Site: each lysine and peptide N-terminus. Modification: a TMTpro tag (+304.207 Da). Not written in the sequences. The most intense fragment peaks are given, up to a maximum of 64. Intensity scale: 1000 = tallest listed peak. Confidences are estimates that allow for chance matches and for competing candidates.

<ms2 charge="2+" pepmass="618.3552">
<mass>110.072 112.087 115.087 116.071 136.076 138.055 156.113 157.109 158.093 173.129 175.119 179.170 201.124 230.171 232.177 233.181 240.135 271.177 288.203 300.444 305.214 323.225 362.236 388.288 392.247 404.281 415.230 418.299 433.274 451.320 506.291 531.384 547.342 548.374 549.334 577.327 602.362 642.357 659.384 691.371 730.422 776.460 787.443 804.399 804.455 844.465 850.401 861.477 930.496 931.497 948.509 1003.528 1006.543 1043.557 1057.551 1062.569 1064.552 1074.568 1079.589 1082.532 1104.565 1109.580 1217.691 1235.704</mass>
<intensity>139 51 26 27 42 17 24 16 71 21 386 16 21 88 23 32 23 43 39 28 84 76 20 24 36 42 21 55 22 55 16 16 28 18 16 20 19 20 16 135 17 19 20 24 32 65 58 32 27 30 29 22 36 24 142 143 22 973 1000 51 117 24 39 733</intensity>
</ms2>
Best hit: SGGAGGLGSLR
Confidence: confident
Modified residues: only the fixed ones | Formula: C45[13C]7H91N15[15N]2O17 | Calculated monoisotopic mass: 1234.6954 Da | Precursor error: +0.3 ppm | Share of listed intensity explained: 36% | Bonds covered: 10 of 10 | Taxon: Homo sapiens | Measured neutral mass: 1234.696 Da
Interpreted peaks:
112.087 immonium R-NH3
157.109 y_1-H2O
158.093 y_1-NH3
175.119 y_1
271.177 y_2-NH3
288.203 y_2
305.214 whole tag
392.247 b_1
415.230 y_4-NH3
506.291 b_3
549.334 a_4
577.327 b_4
602.362 y_6
642.357 y_7-NH3
659.384 y_7
691.371 b_6
730.422 y_8
776.460 a_7
787.443 y_9
804.455 b_7
844.465 y_10
861.477 b_8
930.496 b_9-H2O
931.497 b_9-H2O isotope
948.509 b_9
1235.704 parent

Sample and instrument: Source organism: Homo sapiens. Enzymatic digestion was performed using trypsin. Instrument = Q Exactive HF-X. Multiply charged fragments may be listed at their singly charged m/z, since the data were charge-deconvoluted.